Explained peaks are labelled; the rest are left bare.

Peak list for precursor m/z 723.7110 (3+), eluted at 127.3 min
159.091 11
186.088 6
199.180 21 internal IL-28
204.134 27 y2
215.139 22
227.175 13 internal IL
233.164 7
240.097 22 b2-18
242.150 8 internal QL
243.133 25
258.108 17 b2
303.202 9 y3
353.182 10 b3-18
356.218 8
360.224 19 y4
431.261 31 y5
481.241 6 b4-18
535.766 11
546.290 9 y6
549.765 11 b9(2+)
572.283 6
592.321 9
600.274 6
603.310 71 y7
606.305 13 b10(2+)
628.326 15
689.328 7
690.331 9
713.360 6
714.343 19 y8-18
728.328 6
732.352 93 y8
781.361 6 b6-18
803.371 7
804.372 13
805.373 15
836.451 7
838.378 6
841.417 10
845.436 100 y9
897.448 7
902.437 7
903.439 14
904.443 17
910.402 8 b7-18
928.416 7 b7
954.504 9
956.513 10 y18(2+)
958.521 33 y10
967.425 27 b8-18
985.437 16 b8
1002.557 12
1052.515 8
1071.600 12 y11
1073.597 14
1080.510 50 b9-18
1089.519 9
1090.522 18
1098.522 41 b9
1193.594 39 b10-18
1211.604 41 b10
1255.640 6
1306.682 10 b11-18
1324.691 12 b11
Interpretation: EQLQYHEGILILEGDAGVGK, probability 0.99
PTMs: none
Elemental formula: C96H153N25O32
Theoretical neutral mass: 2168.1113 Da
Mass error: -0.1 ppm
Matched intensity: 71%
Bond coverage: 13 of 19
Protein: ATPase dynein-related AAA domain-containing protein (aq_2011, O67811)
Protein positions: 646-665
Neutral mass: 2168.111 Da
Stretches of unproven order: E1-Q2, L3-E7, G19-K20
Apparently also in the isolation window: ELLWVNPDC(+57.02)GLK (2+, m/z 722.37): b2 243.133, b3 356.218, y6 689.328, y7 803.371, y8 902.437

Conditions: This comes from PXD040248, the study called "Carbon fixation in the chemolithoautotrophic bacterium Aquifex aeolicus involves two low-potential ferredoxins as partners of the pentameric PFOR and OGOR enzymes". The sample material stems from Aquifex aeolicus. Recorded for this sample: strain: VF5; material: cells; medium: SME mineral medium with thiosulfate under H2/CO2; time: late exponential phase; extract: total protein extract (5% SDS), S-Trap digestion. The proteins underwent trypsin digestion. Fragment spectra were generated by HCD and measured on Q Exactive.